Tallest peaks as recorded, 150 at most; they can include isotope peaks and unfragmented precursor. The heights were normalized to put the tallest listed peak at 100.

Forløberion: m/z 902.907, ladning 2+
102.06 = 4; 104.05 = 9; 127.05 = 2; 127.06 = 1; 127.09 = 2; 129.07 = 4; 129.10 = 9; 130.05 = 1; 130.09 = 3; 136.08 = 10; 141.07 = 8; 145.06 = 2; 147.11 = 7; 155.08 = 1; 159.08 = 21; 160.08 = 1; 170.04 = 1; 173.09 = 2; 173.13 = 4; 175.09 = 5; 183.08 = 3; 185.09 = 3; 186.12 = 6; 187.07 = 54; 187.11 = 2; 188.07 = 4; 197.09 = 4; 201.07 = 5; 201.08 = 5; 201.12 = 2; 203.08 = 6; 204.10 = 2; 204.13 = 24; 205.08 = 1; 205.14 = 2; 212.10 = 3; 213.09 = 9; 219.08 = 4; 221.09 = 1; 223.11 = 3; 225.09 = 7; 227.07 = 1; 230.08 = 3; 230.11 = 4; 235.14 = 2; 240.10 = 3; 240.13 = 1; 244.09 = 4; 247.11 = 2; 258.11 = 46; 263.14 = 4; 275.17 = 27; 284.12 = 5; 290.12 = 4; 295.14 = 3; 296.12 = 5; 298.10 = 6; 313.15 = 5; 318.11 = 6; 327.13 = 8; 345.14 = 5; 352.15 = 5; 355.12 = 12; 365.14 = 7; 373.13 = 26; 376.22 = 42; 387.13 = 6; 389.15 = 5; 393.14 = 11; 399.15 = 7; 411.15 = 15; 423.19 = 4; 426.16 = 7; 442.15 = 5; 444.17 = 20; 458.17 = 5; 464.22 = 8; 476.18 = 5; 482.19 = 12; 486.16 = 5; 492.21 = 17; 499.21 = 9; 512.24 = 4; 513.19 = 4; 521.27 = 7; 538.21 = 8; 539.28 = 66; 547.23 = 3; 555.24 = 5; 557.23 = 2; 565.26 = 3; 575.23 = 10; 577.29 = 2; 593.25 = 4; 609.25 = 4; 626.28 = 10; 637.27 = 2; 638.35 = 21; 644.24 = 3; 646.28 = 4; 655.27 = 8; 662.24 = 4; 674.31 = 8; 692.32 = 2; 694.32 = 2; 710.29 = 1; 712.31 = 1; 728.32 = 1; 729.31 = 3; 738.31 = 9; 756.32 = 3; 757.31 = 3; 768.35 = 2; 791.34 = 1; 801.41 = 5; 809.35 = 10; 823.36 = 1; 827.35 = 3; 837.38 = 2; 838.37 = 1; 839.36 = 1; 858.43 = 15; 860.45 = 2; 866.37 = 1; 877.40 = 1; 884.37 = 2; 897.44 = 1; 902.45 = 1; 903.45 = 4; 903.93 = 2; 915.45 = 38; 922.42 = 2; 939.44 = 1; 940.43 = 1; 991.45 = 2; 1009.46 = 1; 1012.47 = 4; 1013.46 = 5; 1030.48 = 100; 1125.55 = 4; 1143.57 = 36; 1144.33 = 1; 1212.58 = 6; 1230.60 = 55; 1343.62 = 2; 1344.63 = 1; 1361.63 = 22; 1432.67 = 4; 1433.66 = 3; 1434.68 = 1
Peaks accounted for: 1030.48 (y10), 539.28 (y5), 1230.60 (y12), 187.07 (b2), 258.11 (b3), 376.22 (y4), 915.45 (y9), 1143.57 (y11), 275.17 (y3), 373.13 (b4), 204.13 (y2), 1361.63 (y13), 159.08 (a2), 638.35 (y6), 444.17 (b5), 858.43 (y8), 355.12 (b4-H2O), 393.14 (internal-DGGY), 136.08 (imm Y), 129.10 (y1-H2O), 104.05 (imm M), 147.11 (y1), 426.16 (b5-H2O), 521.27 (y5-H2O), 1212.58 (y12-H2O), 318.11 (internal-DAM), 186.12 (y2-H2O), 203.08 (internal-AM), 801.41 (y7), 1013.46 (y10-NH3), 389.15 (internal-ADAM), 345.14 (a4), 201.07 (internal-MS-H2O), 175.09 (internal-AM-CO), 102.06 (imm E), 1012.47 (y10-H2O), 188.07 (b2 iso1), 173.13 (internal-SL-CO), 1432.67 (y14), 1125.55 (y11-H2O), 263.14 (internal-YV), 662.24 (b7), 219.08 (internal-MS), 290.12 (internal-AMS), 230.11 (a3), 129.07 (internal-AG), 240.10 (b3-H2O), 757.31 (b8-H2O), 130.09 (y1-NH3), 644.24 (b7-H2O), 230.08 (internal-DGG), 1433.66 (y14 iso1), 187.11 (y2-NH3), 173.09 (internal-TA), 235.14 (internal-YV-CO), 205.14 (y2 iso1), 1343.62 (y13-H2O), 201.12 (internal-SL), 160.08 (a2 iso1), 897.44 (y9-H2O), 221.09 (internal-GY), 155.08 (internal-TA-H2O), 1344.63 (y13-H2O iso1)
Peptide call: GEADAMSLDGGYVYTAGK, probability 99%
Elemental formula: C77H117N19O29S; Backbone bonds with an ion: 16 of 17; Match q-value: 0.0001; Neutral mass: 1803.799 Da

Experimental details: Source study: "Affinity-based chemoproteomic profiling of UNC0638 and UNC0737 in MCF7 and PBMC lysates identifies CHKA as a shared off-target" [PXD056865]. This one is from Homo sapiens. Conditions of this sample: strain: peripheral blood mononuclear cells; material: whole cell lysate; extract: affinity pull-down on immobilised UNC0965 (biotinylated UNC0638). Protease for the digest: trypsin. The mass spectrometer was Q Exactive. Fragment m/z values are singly charged equivalents where a charge could be assigned, and as recorded otherwise.